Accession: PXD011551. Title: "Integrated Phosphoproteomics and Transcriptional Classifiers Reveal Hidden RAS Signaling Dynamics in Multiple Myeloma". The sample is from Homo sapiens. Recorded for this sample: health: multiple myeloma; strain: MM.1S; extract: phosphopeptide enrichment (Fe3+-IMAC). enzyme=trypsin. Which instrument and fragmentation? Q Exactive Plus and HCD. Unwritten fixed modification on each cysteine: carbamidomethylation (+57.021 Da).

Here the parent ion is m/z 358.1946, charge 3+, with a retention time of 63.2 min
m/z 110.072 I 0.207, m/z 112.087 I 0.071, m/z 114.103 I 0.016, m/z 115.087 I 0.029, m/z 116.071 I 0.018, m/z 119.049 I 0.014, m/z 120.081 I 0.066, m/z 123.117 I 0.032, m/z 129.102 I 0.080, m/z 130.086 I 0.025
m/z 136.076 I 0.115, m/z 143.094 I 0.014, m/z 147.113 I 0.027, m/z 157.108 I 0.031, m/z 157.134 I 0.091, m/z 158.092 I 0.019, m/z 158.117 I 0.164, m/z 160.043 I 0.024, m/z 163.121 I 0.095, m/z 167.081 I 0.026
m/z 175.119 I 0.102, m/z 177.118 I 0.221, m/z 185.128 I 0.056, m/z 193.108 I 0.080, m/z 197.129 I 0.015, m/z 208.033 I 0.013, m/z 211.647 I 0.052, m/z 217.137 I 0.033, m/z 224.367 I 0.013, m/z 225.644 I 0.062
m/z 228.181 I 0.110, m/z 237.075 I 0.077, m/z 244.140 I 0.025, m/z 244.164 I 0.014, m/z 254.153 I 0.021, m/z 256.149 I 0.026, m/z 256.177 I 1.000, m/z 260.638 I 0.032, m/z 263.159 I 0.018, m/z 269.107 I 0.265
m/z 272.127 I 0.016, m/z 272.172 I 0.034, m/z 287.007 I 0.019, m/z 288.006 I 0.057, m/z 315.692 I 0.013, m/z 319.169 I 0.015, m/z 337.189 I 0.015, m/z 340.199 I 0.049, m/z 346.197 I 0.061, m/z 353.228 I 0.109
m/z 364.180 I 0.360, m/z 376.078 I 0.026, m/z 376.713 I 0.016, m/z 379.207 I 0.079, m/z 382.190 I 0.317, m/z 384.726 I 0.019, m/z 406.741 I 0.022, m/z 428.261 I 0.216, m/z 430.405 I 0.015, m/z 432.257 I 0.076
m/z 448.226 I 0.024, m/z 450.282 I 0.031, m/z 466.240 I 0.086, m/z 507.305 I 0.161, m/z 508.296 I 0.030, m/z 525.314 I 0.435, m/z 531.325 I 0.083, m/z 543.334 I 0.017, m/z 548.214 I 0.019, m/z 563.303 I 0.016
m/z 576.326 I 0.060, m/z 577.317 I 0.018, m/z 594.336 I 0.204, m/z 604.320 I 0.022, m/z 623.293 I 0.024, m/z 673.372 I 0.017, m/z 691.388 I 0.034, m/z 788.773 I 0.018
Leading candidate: HMLPSGFRK
ID confidence: almost certain
Other possibilities: -
Modifications: none
Monoisotopic mass: 1071.5648 Da
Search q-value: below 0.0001
Species: Homo sapiens
Residues whose order the peaks leave open: H1-M2, F7-R8
Identified fragments: {"Imm-H": 110.072, "Imm-R-NH3": 112.087, "Imm-F": 120.081, "y1-H2O": 129.102, "y1-NH3": 130.086, "y1": 147.113, "y3 2+": 225.644, "y4 2+": 254.153, "b2": 269.107, "y6-H2O 2+": 337.189, "y6 2+": 346.197, "b3-H2O": 364.180, "b3": 382.190, "y3": 450.282, "y4": 507.305, "y5-H2O": 576.326, "y5": 594.336, "b6": 623.293, "y6-H2O": 673.372, "y6": 691.388}